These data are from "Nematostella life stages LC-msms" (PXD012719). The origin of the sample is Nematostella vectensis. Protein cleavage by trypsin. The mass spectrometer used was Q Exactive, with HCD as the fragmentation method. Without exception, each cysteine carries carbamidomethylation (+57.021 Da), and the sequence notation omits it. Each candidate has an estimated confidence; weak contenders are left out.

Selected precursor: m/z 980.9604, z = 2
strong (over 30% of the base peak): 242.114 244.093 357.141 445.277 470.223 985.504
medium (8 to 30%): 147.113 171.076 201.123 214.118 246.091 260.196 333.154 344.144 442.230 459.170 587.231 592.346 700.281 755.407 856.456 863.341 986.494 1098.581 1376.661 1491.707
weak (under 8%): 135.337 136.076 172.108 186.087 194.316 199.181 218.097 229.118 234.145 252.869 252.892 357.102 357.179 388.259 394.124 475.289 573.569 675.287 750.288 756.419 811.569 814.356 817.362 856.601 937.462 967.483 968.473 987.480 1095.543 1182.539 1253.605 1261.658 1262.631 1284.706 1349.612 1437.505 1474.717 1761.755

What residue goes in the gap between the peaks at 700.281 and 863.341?
It works out to 163.060, which fits tyrosine (Y) (residue mass 163.063).

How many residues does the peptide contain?
It contains 17 residues.

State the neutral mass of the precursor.
1959.906 Da, obtained as 2 × (m/z − 1.00728).

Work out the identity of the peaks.
147.113 y1, 260.196 y2, 388.259 y3, 445.277 y4, 592.346 y5, 755.407 y6, 856.456 y7, 985.504 y8, 1098.581 y9, 1261.658 y10, 1376.661 y11, 1491.707 y12, 171.076 b2, 242.114 b3, 357.141 b4, 470.223 b5, 700.281 b7, 863.341 b8, 967.483 y8-H2O, 968.473 y8-NH3, 214.118 a3, 442.230 a5, 186.087 int(GQ), 201.123 int(DI-CO), 229.118 int(DI), 244.093 int(GAD), 333.154 int(FGQ), 344.144 int(DID), 357.179 int(GADI), 394.124 int(DDY), 459.170 int(DIDD), 136.076 immonium Y

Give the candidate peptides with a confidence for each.
[+42.0106]-AGADIDDYIETYFGQIK
Confidence: 99%

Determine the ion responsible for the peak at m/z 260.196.
m/z 260.196 corresponds to y2, i.e. the last 2 residues (IK), charge 1+.

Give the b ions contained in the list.
b2, b3, b4, b5, b7 and b8.

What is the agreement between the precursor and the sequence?
By calculation the m/z is 980.9624, which means an error of -2.0 ppm.

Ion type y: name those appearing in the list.
y1, y2, y3, y4, y5, y6, y7, y8, y9, y10, y11 and y12.